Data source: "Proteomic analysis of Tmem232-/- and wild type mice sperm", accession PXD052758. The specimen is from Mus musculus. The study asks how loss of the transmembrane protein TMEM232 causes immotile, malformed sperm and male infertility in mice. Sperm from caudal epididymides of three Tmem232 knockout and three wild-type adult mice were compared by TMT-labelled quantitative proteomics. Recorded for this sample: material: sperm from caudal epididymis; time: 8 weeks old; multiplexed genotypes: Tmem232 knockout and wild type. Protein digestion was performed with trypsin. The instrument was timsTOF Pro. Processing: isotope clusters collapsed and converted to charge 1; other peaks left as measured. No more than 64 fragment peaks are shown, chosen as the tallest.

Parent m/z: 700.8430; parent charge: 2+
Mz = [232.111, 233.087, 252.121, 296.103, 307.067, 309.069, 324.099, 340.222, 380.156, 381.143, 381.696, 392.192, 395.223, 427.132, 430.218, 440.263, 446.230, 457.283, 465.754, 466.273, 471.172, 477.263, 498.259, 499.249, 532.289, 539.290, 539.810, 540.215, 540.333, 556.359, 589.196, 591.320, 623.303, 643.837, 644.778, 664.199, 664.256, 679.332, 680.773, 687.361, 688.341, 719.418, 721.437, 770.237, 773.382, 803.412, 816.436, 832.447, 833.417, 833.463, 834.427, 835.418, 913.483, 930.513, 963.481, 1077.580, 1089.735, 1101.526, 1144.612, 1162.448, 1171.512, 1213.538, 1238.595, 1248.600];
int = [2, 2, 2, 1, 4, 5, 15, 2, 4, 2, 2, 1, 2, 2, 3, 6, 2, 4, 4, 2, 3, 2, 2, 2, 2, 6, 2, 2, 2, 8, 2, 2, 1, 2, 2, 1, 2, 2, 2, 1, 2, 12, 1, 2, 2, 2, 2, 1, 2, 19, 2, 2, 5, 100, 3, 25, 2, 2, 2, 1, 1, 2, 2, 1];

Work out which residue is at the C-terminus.
Lysine (K).

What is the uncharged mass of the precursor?
1399.671 Da, calculated as (m/z − 1.00728) × 2.

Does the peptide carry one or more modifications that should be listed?
Yes. What should be reported: carbamidomethylation on C2.

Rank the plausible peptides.
YC[+57.0215]FPNYVGRPK
Estimated probability: 99%

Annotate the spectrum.
296.103 is a2, 324.099 is b2, 440.263 is y4-NH3, 457.283 is y4, 465.754 is y8 2+, 471.172 is b3, 539.290 is y9 2+, 556.359 is y5, 664.256 is b5-H2O, 719.418 is y6, 816.436 is y7-NH3, 833.463 is y7, 913.483 is y8-NH3, 930.513 is y8, 1077.580 is y9

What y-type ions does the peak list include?
y4, y5, y6, y7, y8 and y9.

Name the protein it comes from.
Beta-centractin (Actr1b, Q8R5C5), residues 33 to 43; the same sequence is also encoded elsewhere (other genes: 1).